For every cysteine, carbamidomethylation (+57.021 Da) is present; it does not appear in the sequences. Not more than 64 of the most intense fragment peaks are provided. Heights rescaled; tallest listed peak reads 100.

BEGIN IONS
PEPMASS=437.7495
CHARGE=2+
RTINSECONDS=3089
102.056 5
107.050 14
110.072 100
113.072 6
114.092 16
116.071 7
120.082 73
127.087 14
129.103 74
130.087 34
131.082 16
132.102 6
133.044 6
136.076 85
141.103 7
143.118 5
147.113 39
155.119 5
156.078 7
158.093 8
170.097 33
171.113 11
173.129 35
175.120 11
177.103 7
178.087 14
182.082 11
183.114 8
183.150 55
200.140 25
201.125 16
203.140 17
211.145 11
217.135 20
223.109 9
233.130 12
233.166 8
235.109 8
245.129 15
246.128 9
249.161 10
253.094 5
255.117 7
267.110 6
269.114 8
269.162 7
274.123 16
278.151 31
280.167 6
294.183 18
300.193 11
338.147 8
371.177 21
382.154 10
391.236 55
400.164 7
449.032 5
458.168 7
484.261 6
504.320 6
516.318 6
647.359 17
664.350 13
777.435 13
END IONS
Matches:
1) PICLPFK, probability 99%
Mods: only the fixed ones | Calculated monoisotopic mass: 873.4782 Da | Precursor mass error: +7.1 ppm | From protein: Kallikrein B1 (KLKB1, A0A5F5PM23) | Position in protein: 861-867 | Taxon: Equus caballus | Precursor neutral mass: 873.484 Da
Annotated peaks:
Imm-F	120.082
y1-H2O	129.103
y1-NH3	130.087
Imm-C(cam)	133.044
y1	147.113
a2	183.150
b2	211.145
y2	294.183
b3	371.177
y3	391.236
b4	484.261
y4	504.320
y5	664.350
y6	777.435

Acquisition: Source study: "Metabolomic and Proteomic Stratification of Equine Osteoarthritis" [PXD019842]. The sample is from Equus caballus. The sample: material: synovial fluid; extract: ProteoMiner depleted. Digestion protease: trypsin. The instrument in this experiment was Q Exactive.